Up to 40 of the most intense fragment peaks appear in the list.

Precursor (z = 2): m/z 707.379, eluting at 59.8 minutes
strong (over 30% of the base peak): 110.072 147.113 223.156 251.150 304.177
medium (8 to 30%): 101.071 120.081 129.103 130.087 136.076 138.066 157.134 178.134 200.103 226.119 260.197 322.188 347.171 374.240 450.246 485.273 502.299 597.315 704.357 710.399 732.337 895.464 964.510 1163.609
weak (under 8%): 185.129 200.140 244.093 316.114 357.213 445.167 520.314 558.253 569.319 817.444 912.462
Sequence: HLAQFISDQNIK
Confidence in the match: 99%
Modified residues: none | Theoretical neutral mass: 1412.7412 Da | Matched intensity: 86% | Source protein: 6-phosphofructo-2-kinase/fructose-2,6-bisphosphatase 4 (Pfkfb4, Q6DTY7) | Protein positions: 284-295 | Species: Mus musculus | Measured neutral mass: 1412.743 Da
Peaks accounted for: 101.071 imm Q, 110.072 imm H, 120.081 imm F, 129.103 y1-H2O, 130.087 y1-NH3, 147.113 y1, 157.134 LA-CO internal, 185.129 LA internal, 200.103 AQ internal, 223.156 a2, 244.093 DQ internal, 251.150 b2, 260.197 y2, 304.177 b3-H2O, 322.188 b3, 347.171 AQF internal, 357.213 y3-NH3, 374.240 y3, 445.167 SDQN internal, 450.246 b4, 485.273 y4-NH3, 502.299 y4, 569.319 a5, 597.315 b5, 704.357 y6, 710.399 b6, 817.444 y7, 912.462 b8, 964.510 y8, 1163.609 y10

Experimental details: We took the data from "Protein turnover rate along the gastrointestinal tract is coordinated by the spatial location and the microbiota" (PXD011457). Material from Mus musculus was analysed. Enzyme used for proteolysis: trypsin. The spectra were recorded with HCD fragmentation.